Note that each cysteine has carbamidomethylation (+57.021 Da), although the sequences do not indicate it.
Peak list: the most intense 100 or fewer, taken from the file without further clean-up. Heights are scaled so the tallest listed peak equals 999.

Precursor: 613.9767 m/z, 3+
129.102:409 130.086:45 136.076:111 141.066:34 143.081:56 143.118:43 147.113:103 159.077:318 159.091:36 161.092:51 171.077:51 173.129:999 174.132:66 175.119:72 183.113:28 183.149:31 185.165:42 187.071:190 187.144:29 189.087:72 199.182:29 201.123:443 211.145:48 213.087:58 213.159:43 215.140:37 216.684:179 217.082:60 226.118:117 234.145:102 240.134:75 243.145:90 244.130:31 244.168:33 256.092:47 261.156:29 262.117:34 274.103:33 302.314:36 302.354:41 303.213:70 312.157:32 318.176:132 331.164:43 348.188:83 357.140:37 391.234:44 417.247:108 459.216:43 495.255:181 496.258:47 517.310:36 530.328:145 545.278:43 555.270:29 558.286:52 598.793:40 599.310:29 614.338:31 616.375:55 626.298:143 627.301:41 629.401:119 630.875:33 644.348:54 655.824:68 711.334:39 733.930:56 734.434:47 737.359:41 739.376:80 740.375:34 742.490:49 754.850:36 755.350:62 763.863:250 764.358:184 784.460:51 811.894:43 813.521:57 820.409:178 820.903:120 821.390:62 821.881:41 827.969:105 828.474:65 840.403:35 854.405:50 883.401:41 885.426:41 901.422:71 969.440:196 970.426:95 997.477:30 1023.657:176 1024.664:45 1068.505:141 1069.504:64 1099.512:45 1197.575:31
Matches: {"SLISENKVDDLMFNSK": "firm, 99%"}
Modifications: none | Elemental formula: C79H130N20O28S | Calculated mass: 1838.9084 Da | Intensity explained: 53% | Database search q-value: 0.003 | Protein's organism: Giardia duodenalis | Order not shown by the fragments: S1-L2, S4-E5, N6-K7
Peak labels: 173.13 = a2, 201.12 = b2, 129.10 = y1-H2O, 763.86 = y13 2+, 969.44 = y8, 764.36 = y13 2+ isotope, 495.26 = y4, 820.41 = y14 2+, 626.30 = y5, 1068.51 = y9, 820.90 = y14 2+ isotope, 147.11 = y1, 234.15 = y2, 243.15 = internal NK, 348.19 = y3, 739.38 = y6, 189.09 = internal SE-CO, 655.82 = y11 2+, 174.13 = a2 isotope, 1069.50 = y9 isotope, 755.35 = y13-NH3 2+, 217.08 = internal SE, 854.41 = y7, 496.26 = y4 isotope, 130.09 = y1-NH3, 811.89 = y14-NH3 2+, 331.16 = y3-NH3, 459.22 = internal SENK, 627.30 = y5 isotope, 711.33 = y12-H2O 2+, 754.85 = y13-H2O 2+, 262.12 = internal FN, 740.38 = y6 isotope, 599.31 = b11-NH3 2+, 183.11 = b2-H2O

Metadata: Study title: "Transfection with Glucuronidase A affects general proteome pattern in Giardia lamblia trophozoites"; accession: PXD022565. Sample species: Giardia duodenalis assemblage B. Sample conditions: strain: WBC6; material: trophozoites; genotype: wild type (untransfected); medium: modified TYI-S-33. enzyme=trypsin. The fragmentation method was HCD, and the measurements were made on Q Exactive HF.